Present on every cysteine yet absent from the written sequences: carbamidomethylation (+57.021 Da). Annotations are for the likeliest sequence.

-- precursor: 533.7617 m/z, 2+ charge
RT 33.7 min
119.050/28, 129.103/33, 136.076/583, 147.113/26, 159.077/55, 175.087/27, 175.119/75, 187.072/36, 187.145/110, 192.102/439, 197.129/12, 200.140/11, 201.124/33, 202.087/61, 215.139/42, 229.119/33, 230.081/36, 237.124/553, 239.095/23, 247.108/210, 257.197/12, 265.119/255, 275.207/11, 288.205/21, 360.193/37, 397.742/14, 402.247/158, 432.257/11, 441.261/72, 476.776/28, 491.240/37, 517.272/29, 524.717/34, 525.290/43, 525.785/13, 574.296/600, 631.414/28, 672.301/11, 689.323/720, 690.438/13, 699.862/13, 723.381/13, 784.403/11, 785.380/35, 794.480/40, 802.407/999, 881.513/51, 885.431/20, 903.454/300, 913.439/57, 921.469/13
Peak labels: y1 +R (175.119), y2 +I (288.205), y3 +N (402.247), y4 +D (517.272), y5 +G (574.296), y6 +D (689.323), y7 +L (802.407), y8 +T (903.454), b2 +YT (265.119), y6-NH3 (672.301), y7-H2O (784.403), y7-NH3 (785.380), b2-H2O (247.108), b3-H2O (360.193), a2 (237.124), int TL-CO (187.145), int TL-H2O (197.129), int LD-CO (201.124), int TL (215.139), int LD (229.119), imm. Y (136.076)
Ranked matches: {"YTLDGDNIR": "99%"}
Elemental formula: C45H71N13O17 | Calculated mass: 1065.5091 Da | Error: -0.2 ppm | Intensity explained: 79% | Source protein: Bifunctional 3'-phosphoadenosine 5'-phosphosulfate synthase 1 (PAPSS1, O43252) | Protein positions: 84-92 | Observed mass: 1065.509 Da

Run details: Species: Homo sapiens. Fragmentation by HCD.